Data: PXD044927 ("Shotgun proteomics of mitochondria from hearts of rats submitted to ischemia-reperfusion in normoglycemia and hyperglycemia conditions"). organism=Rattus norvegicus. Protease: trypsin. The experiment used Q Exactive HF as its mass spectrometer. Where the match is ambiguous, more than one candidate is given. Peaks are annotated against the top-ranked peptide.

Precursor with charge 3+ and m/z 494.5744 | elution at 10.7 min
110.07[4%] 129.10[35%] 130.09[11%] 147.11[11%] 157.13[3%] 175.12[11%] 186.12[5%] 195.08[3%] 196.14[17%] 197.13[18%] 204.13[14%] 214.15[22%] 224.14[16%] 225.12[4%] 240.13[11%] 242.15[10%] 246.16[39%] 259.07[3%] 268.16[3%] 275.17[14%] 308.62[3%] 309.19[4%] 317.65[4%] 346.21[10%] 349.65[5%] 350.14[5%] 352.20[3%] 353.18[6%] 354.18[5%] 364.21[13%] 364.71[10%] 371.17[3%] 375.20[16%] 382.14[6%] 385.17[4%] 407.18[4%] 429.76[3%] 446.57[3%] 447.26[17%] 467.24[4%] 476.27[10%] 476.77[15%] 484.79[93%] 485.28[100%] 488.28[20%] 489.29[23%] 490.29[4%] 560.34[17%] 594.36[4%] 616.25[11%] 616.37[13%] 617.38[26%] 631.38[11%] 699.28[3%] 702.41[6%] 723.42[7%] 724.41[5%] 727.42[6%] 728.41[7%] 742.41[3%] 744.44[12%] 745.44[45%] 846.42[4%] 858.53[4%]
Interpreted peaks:
129.10 y(1)-H2O
130.09 y(1)-NH3
147.11 y(1)
186.12 y(2)-H2O
204.13 y(2)
259.07 b(2)-NH3
275.17 y(3)
308.62 b(5)-NH3²⁺
346.21 y(4)
382.14 b(6)-NH3²⁺
447.26 y(5)
560.34 y(6)
631.38 y(7)
702.41 y(8)
Call: QM[+15.9949]KNDM[+15.9949]AALTAAGK
P(correct): 99%
Other contenders: none in contention
Modified residues: oxidation on M2 and oxidation on M6
Share of listed intensity explained: 20%
Order not shown by the fragments: Q1-M6